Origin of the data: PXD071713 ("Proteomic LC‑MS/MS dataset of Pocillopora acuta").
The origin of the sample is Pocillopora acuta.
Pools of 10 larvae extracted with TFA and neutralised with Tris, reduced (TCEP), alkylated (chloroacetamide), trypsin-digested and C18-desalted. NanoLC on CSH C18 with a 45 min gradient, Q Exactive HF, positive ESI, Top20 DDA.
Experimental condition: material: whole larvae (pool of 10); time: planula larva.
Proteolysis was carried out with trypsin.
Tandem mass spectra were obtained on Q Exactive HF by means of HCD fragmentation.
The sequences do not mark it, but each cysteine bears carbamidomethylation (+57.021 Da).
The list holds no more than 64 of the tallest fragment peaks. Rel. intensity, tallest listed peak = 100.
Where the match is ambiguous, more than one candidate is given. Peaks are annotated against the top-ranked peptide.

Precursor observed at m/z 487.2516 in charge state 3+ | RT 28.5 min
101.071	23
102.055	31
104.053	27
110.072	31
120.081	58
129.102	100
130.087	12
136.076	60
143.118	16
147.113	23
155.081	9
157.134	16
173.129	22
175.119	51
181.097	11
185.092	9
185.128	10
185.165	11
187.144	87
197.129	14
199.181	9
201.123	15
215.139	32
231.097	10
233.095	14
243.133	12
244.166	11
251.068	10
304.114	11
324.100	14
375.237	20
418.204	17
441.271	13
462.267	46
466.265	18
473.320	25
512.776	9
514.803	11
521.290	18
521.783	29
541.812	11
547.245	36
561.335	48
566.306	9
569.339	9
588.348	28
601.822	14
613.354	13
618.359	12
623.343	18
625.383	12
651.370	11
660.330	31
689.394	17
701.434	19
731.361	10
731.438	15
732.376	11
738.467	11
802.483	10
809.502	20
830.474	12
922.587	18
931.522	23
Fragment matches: 101.07 imm(Q) | 175.12 y1 | 375.24 y3 | 462.27 y4 | 561.34 y5 | 731.44 y7
Sequence: TDQTDAPGIVSSLR
Estimated probability: 90%
Chemical formula: C60H102N18O24 | Monoisotopic mass: 1458.7314 Da | Mass error: +1.0 ppm | Matched intensity: 15% | Protein: Uncharacterized protein (pdam_00001018, A0A3M6T619) | Protein positions: 1705-1718 | Neutral mass: 1458.733 Da | Order not shown by the fragments: T1-P7, G8-I9, S12-L13